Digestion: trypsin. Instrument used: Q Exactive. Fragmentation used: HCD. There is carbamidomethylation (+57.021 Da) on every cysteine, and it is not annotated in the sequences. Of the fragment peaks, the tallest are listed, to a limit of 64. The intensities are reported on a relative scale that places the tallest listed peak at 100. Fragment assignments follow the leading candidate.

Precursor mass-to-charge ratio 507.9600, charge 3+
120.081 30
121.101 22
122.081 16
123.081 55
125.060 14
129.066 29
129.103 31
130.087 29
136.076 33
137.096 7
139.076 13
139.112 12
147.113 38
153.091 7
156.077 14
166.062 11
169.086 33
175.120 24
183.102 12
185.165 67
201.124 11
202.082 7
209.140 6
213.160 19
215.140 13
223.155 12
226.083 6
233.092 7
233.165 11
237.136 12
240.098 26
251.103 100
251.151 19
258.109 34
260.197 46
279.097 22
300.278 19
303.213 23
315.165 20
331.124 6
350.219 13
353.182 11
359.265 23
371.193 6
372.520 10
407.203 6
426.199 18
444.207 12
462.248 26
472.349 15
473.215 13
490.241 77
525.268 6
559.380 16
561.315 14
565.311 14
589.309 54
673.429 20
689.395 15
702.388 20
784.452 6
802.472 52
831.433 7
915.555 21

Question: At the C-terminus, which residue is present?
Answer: K (lysine).

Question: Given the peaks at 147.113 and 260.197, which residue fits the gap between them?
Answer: The peaks are 113.084 apart, matching leucine or isoleucine (L/I) with residue mass 113.084.

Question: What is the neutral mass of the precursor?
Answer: Evaluating 3 × (m/z − 1.00728) gives 1520.858 Da.

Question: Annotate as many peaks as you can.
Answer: y1 +K = 147.11, y2 +L = 260.20, y3 +V = 359.27, y4 +L = 472.35, y5 +S = 559.38, y6 +N = 673.43, y7 +E = 802.47, y8 +L = 915.56, b2 +EQ = 258.11, b3 +I = 371.19, y1-H2O = 129.10, y1-NH3 = 130.09, y7-H2O = 784.45, b2-H2O = 240.10, b3-H2O = 353.18, b4-H2O = 490.24, b5-H2O = 589.31, b6-H2O = 702.39, b7-H2O = 831.43, int(NSL) = 315.17, int(ENS) = 331.12, int(IHV) = 350.22, int(LENS) = 444.21

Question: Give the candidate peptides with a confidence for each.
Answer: EQIHVLENSLVLK
Conf.: 99%
Also possible: none

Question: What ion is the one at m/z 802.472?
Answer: m/z 802.472 is due to y7, that is, the last 7 residues (ENSLVLK), charge 1+.